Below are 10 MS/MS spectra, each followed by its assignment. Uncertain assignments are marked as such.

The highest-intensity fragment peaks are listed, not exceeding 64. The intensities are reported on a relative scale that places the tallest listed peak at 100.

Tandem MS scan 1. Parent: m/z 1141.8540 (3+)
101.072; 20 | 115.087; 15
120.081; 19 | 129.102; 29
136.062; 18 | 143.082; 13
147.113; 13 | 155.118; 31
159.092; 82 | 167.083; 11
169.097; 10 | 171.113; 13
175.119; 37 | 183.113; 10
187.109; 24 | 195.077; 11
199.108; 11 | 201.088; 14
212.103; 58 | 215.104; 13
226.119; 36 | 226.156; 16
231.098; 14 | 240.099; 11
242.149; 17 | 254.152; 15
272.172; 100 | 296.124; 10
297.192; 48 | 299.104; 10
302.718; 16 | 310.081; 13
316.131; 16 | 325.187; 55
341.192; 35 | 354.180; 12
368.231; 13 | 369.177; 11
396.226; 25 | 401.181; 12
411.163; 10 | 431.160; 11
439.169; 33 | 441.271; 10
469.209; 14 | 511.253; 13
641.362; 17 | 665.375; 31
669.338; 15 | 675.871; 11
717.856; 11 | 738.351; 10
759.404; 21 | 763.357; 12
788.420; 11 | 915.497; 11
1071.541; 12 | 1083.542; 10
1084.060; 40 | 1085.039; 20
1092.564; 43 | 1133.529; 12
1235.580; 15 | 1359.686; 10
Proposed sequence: AAS(+79.97)IADSSAVAETSYEDDETTSLLRPQQSTAK isolated at M+1
Estimated probability: 85%
Mods: phosphorylation on S3 | Precursor neutral mass: 3422.540 Da (M+1 peak)
Fragment annotation:
- 101.072: Q immonium
- 115.087: a2
- 129.102: y1-H2O
- 143.082: b2
- 147.113: y1
- 212.103: b3-H3PO4
- 242.149: internal-AVA
- 310.081: b3
- 325.187: b4-H3PO4
- 354.180: internal-PQQ
- 396.226: b5-H3PO4
- 511.253: b6-H3PO4
- 665.375: y12^2+
- 759.404: y7
- 915.497: y8
- 1085.039: y19^2+
- 1235.580: y22^2+

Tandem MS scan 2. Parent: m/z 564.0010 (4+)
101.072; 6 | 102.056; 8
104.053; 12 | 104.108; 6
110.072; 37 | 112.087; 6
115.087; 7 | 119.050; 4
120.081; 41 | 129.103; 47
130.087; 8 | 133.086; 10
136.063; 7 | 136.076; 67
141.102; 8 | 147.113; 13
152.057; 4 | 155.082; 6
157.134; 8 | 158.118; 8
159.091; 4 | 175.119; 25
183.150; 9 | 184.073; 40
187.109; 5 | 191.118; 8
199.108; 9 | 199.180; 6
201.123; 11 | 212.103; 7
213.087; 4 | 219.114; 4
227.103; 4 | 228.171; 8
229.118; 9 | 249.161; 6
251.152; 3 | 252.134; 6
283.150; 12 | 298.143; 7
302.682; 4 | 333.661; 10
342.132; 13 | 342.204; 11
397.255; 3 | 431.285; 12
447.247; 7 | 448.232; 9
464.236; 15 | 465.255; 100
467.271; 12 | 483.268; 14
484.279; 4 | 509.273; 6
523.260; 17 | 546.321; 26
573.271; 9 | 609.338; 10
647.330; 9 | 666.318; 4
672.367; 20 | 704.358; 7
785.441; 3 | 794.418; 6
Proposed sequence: not identified
Precursor neutral mass: 2251.975 Da

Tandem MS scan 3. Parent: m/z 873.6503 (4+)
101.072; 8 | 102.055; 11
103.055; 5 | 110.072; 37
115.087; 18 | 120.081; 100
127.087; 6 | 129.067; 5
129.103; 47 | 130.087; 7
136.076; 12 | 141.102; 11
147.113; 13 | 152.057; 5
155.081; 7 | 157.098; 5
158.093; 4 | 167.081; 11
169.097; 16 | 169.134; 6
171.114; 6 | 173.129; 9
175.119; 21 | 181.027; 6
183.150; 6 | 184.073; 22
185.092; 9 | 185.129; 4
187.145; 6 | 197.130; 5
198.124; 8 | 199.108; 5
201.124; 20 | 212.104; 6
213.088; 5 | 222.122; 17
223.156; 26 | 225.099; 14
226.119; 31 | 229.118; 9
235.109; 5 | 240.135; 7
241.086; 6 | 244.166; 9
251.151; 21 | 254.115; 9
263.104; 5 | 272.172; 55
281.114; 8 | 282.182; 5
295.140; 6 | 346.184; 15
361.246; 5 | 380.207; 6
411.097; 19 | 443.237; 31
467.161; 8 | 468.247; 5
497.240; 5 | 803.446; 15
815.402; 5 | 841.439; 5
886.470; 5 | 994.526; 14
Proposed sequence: not identified
Precursor neutral mass: 3490.572 Da

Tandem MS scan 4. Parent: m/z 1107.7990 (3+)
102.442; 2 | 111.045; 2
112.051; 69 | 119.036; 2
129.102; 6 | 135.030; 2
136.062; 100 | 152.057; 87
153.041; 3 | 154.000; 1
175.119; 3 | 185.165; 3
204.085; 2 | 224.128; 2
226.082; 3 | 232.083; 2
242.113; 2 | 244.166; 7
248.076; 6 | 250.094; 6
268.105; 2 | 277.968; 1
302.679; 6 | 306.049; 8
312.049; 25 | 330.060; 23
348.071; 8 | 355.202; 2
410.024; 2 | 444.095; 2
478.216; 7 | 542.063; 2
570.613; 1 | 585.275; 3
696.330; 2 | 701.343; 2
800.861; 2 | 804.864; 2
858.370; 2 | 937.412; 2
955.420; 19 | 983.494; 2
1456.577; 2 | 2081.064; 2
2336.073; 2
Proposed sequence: KAGGGGS(+79.97)VSGSGVGGPGSAAGGGDGGGSNEPGSEGSHER isolated at M+1
Estimated probability: 20%
Not ruled out: KAGGGGSVS(+79.97)GSGVGGPGSAAGGGDGGGSNEPGSEGSHER isolated at M+1 (15%); KAGGGGSVSGS(+79.97)GVGGPGSAAGGGDGGGSNEPGSEGSHER isolated at M+1 (10%); KAGGGGSVSGSGVGGPGSAAGGGDGGGS(+79.97)NEPGSEGSHER isolated at M+1 (5%)
Localization is not certain.
Precursor neutral mass: 3320.375 Da (M+1 peak)
Fragment annotation under the best match:
- 175.119: y1
- 478.216: y9^2+
- 585.275: y5
- 858.370: y8
- 937.412: y9-H2O
- 955.420: y9
- 983.494: b13-H3PO4

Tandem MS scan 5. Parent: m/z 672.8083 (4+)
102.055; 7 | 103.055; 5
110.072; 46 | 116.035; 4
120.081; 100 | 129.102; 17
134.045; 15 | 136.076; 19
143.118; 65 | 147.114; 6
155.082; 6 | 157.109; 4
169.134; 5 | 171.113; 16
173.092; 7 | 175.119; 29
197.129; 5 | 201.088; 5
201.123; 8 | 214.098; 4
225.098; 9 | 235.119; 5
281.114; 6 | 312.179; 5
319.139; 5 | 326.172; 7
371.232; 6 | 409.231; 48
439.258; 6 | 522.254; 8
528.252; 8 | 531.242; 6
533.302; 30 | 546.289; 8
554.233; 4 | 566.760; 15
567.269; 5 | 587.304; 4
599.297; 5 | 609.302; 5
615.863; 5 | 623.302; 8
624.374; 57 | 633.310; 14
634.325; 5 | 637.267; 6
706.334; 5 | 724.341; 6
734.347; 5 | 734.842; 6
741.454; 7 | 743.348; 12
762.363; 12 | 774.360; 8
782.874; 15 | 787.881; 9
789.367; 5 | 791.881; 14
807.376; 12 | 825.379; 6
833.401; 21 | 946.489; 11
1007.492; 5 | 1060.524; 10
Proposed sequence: GLGSSHGQTLS(+79.97)PGGSSHNLAESHPHR isolated at M+1
Estimated probability: 80%
Not ruled out: GLGSSHGQTLSPGGS(+79.97)SHNLAESHPHR isolated at M+1 (5%)
Localization is not certain.
Precursor neutral mass: 2687.204 Da (M+1 peak)
Fragment annotation under the best match:
- 102.055: E immonium
- 110.072: H immonium
- 143.118: a2
- 155.082: internal-PG
- 157.109: y1-H2O
- 171.113: b2
- 173.092: internal-AE-CO
- 175.119: y1
- 201.088: internal-AE
- 225.098: internal-SH
- 235.119: internal-HP
- 312.179: y2
- 409.231: y3
- 522.254: y9-NH3^2+
- 528.252: y15^3+
- 546.289: y4
- 599.297: y10^2+
- 633.310: y5
- 706.334: b8-H2O
- 724.341: b8
- 734.347: y14-H2O^2+
- 734.842: y14-NH3^2+
- 743.348: y14^2+
- 762.363: y6
- 782.874: y15-H2O^2+
- 791.881: y15^2+
- 807.376: b9-H2O
- 825.379: b9
- 833.401: y7
- 946.489: y8
- 1007.492: b11-H3PO4
- 1060.524: y9

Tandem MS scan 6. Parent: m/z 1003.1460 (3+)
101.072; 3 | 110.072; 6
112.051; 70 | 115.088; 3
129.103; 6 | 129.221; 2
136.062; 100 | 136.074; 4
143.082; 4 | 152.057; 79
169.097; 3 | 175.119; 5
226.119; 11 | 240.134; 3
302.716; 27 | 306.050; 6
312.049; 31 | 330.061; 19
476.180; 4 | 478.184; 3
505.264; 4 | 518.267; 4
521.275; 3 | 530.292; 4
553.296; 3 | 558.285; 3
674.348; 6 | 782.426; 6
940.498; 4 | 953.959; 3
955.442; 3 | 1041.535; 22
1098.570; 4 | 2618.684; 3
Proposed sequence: RGQQAAAVSASASASGSAT(+79.97)PQPAAQGSGPTGAK isolated at M+2
Estimated probability: 35%
Not ruled out: RGQQAAAVSASASASGS(+79.97)ATPQPAAQGSGPTGAK isolated at M+2 (5%); RGQQAAAVSASASAS(+79.97)GSATPQPAAQGSGPTGAK isolated at M+2 (5%); RGQQAAAVSASAS(+79.97)ASGSATPQPAAQGSGPTGAK isolated at M+2 (5%)
Localization is not certain.
Precursor neutral mass: 3006.416 Da (M+2 peak)
Fragment annotation under the best match:
- 101.072: Q immonium
- 129.103: y1-H2O
- 505.264: b11-H2O^2+
- 521.275: y12^2+
- 530.292: y6
- 674.348: y8
- 782.426: b8
- 940.498: b10
- 1041.535: y12
- 1098.570: b12

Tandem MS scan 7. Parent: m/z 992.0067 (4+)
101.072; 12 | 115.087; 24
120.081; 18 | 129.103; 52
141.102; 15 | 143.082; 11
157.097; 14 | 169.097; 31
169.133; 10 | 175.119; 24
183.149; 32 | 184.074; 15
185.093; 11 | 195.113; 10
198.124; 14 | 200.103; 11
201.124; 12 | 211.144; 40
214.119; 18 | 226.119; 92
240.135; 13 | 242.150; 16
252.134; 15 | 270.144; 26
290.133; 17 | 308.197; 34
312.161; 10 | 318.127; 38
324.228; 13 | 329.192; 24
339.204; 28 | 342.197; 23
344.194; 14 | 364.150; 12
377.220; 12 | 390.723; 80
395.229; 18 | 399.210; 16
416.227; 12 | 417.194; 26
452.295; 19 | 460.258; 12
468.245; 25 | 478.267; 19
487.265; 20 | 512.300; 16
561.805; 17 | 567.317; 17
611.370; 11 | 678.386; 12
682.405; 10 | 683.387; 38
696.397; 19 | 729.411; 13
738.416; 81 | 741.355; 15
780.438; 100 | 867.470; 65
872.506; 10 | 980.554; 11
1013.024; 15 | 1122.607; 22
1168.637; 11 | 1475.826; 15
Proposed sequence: MWVVESAS(+79.97)PSPSAPATPLLQASSLPPLSTLSPPVASPGR isolated at M+2
Estimated probability: 50%
Not ruled out: MWVVESASPS(+79.97)PSAPATPLLQASSLPPLSTLSPPVASPGR isolated at M+2 (20%); MWVVES(+79.97)ASPSPSAPATPLLQASSLPPLSTLSPPVASPGR isolated at M+2 (15%)
Localization is not certain.
Precursor neutral mass: 3963.998 Da (M+2 peak)
Fragment annotation under the best match:
- 101.072: Q immonium
- 141.102: internal-AP-CO
- 157.097: internal-PS-CO
- 169.097: internal-AP
- 175.119: y1
- 183.149: internal-PL-CO
- 185.093: internal-PS
- 195.113: internal-PP
- 200.103: y4-NH3^2+
- 201.124: internal-SL
- 211.144: internal-PL
- 240.135: internal-APA
- 242.150: internal-LQ
- 252.134: internal-PAT-H2O
- 270.144: internal-PAT
- 290.133: a2
- 308.197: internal-LPP
- 318.127: b2
- 324.228: internal-PLL
- 329.192: y3
- 342.197: y7^2+
- 390.723: y8^2+
- 395.229: internal-SLPP
- 416.227: y4
- 417.194: b3
- 487.265: y5
- 683.387: y7
- 729.411: y15-H2O^2+
- 738.416: y15^2+
- 780.438: y8
- 867.470: y9
- 980.554: y10
- 1168.637: y12
- 1475.826: y15

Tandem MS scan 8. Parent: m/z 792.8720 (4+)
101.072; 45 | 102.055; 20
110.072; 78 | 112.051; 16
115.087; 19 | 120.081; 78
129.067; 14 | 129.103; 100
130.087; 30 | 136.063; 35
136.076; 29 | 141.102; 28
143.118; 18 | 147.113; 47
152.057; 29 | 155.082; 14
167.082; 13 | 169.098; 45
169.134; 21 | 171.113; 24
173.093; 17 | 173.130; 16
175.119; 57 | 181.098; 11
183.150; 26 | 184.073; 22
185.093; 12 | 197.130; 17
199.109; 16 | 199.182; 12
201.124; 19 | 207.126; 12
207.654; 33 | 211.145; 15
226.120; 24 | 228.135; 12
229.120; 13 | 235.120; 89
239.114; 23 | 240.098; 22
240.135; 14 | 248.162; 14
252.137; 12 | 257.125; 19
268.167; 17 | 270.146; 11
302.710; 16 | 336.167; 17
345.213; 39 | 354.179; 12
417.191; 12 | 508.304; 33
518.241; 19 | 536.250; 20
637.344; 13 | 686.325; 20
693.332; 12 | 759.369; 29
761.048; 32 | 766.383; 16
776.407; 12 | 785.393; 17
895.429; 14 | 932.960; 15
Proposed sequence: EAPHTPAVQQQPQQHQLGGQDHGATT(+79.97)PTK isolated at M+1
Estimated probability: 35%
Not ruled out: EAPHT(+79.97)PAVQQQPQQHQLGGQDHGATTPTK isolated at M+1 (10%); EAPHTPAVQQQPQQHQLGGQDHGAT(+79.97)TPTK isolated at M+1 (10%)
Localization is not certain.
Precursor neutral mass: 3167.459 Da (M+1 peak)
Fragment annotation under the best match:
- 101.072: Q immonium
- 102.055: a1
- 110.072: H immonium
- 129.103: y1-H2O
- 130.087: y1-NH3
- 147.113: y1
- 173.093: a2
- 228.135: internal-LGG
- 248.162: y2
- 268.167: internal-PAV
- 270.146: a3
- 336.167: internal-PHT
- 345.213: y3
- 354.179: internal-QQP
- 417.191: b4-H2O
- 518.241: b5-H2O
- 536.250: b5
- 686.325: b7-H2O
- 759.369: b21^3+
- 785.393: b8-H2O

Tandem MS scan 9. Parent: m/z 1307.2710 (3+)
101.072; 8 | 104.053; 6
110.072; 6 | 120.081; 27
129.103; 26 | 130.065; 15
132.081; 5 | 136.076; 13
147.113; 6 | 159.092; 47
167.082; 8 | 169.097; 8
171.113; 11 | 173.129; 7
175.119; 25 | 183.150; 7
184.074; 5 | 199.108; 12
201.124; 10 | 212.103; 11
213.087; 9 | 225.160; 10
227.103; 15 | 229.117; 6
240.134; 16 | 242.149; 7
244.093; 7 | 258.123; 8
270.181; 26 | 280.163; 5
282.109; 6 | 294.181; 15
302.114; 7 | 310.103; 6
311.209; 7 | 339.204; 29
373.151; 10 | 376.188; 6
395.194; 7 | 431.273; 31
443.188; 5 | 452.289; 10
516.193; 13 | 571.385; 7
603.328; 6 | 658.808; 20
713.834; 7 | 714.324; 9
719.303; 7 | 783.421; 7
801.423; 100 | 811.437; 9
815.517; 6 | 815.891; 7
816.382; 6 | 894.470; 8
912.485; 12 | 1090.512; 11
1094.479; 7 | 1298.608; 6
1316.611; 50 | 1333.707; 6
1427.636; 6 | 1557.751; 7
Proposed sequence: LGVLS(+79.97)PDFTPNYTNEFLDWALQPESSDPTGDQKR isolated at M+2
Estimated probability: 60%
Not ruled out: LGVLSPDFT(+79.97)PNYTNEFLDWALQPESSDPTGDQKR isolated at M+2 (20%); LGVLSPDFTPNYT(+79.97)NEFLDWALQPESSDPTGDQKR isolated at M+2 (5%)
Localization is not certain.
Precursor neutral mass: 3918.791 Da (M+2 peak)
Fragment annotation under the best match:
- 101.072: Q immonium
- 120.081: F immonium
- 136.076: Y immonium
- 159.092: W immonium
- 171.113: b2
- 175.119: y1
- 199.108: internal-TP
- 201.124: internal-LD-CO
- 212.103: internal-PN
- 213.087: internal-PD
- 227.103: internal-PE
- 229.117: internal-LD
- 242.149: internal-LQ
- 244.093: internal-NE
- 258.123: internal-WA
- 270.181: b3
- 302.114: internal-DW
- 339.204: internal-LQP
- 373.151: internal-DWA
- 376.188: internal-FLD
- 431.273: y3
- 452.289: b5-H3PO4
- 516.193: internal-PESSD
- 658.808: y12^2+
- 713.834: y13-H2O^2+
- 714.324: y13-NH3^2+
- 719.303: internal-PNYTNE
- 801.423: y7
- 811.437: b8-H3PO4
- 912.485: b9-H3PO4
- 1090.512: y10
- 1298.608: y12-H2O
- 1316.611: y12
- 1427.636: y13-NH3
- 1557.751: y14

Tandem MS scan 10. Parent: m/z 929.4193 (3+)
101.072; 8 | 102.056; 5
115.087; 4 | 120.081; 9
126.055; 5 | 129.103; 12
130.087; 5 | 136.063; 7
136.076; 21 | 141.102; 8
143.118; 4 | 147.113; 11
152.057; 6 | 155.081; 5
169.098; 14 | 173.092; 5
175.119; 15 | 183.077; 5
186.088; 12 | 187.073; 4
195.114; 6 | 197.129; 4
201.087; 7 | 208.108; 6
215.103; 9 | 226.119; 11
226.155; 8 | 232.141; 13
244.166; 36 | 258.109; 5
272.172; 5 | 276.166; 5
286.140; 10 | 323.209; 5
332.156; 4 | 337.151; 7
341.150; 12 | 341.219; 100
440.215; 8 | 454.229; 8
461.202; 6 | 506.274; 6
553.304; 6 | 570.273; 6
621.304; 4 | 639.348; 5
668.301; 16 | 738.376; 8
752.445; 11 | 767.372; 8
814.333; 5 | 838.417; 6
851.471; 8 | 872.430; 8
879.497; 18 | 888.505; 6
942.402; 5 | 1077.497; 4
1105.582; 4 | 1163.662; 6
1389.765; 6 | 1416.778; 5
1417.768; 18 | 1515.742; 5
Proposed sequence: SVPPSSANLAIPSDEES(+79.97)DAAVSFSDGR isolated at M+1
Estimated probability: 20%
Not ruled out: S(+79.97)VPPSSANLAIPSDEESDAAVSFSDGR isolated at M+1 (20%); SVPPSSANLAIPS(+79.97)DEESDAAVSFSDGR isolated at M+1 (5%); SVPPSS(+79.97)ANLAIPSDEESDAAVSFSDGR isolated at M+1 (5%)
Localization is not certain.
Precursor neutral mass: 2785.236 Da (M+1 peak)
Fragment annotation under the best match:
- 102.056: E immonium
- 120.081: F immonium
- 169.098: b2-H2O
- 175.119: y1
- 232.141: y2
- 668.301: y6
- 767.372: y7
- 838.417: y8

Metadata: The sample was sourced from Neurospora crassa. Digestion of the proteins employed trypsin. Run on Q Exactive.